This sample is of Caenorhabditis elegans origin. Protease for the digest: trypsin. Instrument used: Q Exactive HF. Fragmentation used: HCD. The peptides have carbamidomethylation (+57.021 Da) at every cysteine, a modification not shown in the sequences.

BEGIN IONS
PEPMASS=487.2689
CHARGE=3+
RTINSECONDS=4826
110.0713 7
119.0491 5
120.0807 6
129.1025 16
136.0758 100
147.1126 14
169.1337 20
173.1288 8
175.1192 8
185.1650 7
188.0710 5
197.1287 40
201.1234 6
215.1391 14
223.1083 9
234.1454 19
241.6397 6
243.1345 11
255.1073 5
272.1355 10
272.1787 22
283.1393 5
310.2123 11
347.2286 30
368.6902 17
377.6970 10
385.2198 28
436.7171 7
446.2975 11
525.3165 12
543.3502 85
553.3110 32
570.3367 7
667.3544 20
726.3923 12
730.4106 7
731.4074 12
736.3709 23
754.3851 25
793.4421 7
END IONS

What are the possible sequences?
- DRLPANSYPVLSK, 0.99

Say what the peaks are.
129.1025 y1-H2O, 136.0758 imm Y, 147.1126 y1, 169.1337 int PV-CO, 173.1288 int LS-CO, 197.1287 int PV, 201.1234 int LS, 215.1391 y4-NH3^2, 234.1454 y2, 241.6397 b4^2, 255.1073 b2-NH3, 272.1355 b2, 272.1787 y5^2, 283.1393 int PAN, 310.2123 int PVL, 347.2286 y3, 368.6902 b7-H2O^2, 377.6970 b7^2, 385.2198 b3, 446.2975 y4, 525.3165 a5, 543.3502 y5, 553.3110 b5, 667.3544 b6, 726.3923 a7, 736.3709 b7-H2O, 754.3851 b7, 793.4421 y7

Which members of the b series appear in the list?
b2, b3, b4, b5, b6 and b7.

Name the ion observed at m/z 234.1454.
m/z 234.1454, ion y2, the last 2 residues (SK), charge 1+.

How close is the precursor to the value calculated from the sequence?
Against the calculated m/z of 487.2683, the error is +1.2 ppm.